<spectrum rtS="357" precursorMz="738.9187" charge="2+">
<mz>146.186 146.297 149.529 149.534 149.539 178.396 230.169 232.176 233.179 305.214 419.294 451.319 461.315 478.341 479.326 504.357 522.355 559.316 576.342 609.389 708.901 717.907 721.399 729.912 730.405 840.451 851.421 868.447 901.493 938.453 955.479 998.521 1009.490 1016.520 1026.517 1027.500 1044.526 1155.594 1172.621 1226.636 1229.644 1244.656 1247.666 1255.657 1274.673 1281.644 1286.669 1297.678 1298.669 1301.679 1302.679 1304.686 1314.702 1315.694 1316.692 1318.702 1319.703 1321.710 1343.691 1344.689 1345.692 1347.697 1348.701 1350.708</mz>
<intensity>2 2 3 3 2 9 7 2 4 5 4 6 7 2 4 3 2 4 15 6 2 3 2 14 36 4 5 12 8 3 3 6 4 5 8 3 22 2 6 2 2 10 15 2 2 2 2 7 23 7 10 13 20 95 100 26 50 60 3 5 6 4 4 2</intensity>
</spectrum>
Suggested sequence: [TMTpro]-RDYESAK[TMTpro]
How sure: very strong, 98%
Mods: a TMTpro tag on the N-terminus and a TMTpro tag on K7
Molecular formula: C52[13C]14H107N13[15N]4O20
Calculated monoisotopic mass: 1475.8229 Da
Precursor mass error: -0.1 ppm
Bonds covered: 5 of 6
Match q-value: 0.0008
Protein match: Small glutamine-rich tetratricopeptide repeat-containing protein 2 (SGT2, Q12118)
Protein positions: 210-216
Taxon: Saccharomyces cerevisiae
Neutral mass: 1475.823 Da
Stretches of unproven order: Y3-E4
Ion assignments:
305.214: intact tag
451.319: y1
461.315: b1
522.355: y2
559.316: b2-NH3
576.342: b2
609.389: y3
721.399: b3-H2O
729.912: parent-H2O++
730.405: parent-NH3++
840.451: a4
851.421: b4-NH3
868.447: b4
901.493: y5
938.453: b5-NH3
955.479: b5
998.521: a6
1009.490: b6-NH3
1016.520: y6
1026.517: b6

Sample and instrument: This one is from Saccharomyces cerevisiae. Sample conditions: strain: W303; material: cells; genotype: wild type; medium: YEPD (yeast extract, peptone, glucose); method: TMT isobaric labelling. Digestion: trypsin. The technique used to fragment the peptides was HCD.